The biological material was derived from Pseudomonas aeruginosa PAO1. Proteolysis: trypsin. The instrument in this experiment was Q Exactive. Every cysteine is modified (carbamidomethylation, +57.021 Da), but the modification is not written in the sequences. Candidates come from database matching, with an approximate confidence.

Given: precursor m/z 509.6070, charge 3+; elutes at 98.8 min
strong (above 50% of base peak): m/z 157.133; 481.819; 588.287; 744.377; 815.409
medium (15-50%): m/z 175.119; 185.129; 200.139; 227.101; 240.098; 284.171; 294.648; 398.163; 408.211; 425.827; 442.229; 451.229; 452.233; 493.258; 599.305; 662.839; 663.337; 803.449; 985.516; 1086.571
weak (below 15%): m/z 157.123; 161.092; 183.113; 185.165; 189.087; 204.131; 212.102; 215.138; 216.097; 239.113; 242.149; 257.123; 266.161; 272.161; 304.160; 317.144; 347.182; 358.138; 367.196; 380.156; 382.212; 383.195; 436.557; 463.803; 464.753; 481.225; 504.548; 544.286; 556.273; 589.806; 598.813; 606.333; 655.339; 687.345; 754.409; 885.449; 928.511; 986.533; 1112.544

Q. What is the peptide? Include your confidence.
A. ALQQTGLAGVHFER (99%)

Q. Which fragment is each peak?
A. a2 157.133, y6 744.377, y7 815.409, y4 588.287, b6 599.305, y1 175.119, b2 185.129, y9^2 493.258, y7^2 408.211, y3 451.229, y10 1086.571, y12-NH3^2 663.337, y4^2 294.648, y12-H2O^2 662.839, y9 985.516, y11-H2O^2 598.813, y8^2 464.753, y8 928.511, TGL internal 272.161, y5 687.345, y2 304.160, LQ internal 242.149, QQ internal 257.123

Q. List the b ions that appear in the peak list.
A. b2 and b6.

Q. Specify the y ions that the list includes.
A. y1, y2, y3, y4, y5, y6, y7, y8, y9 and y10.

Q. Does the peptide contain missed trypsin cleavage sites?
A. It has none.

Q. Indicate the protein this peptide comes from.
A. Type III effector protein (ALP65_01325, A0A071KXR5), residues 92 to 105 (shared; other genes: 1).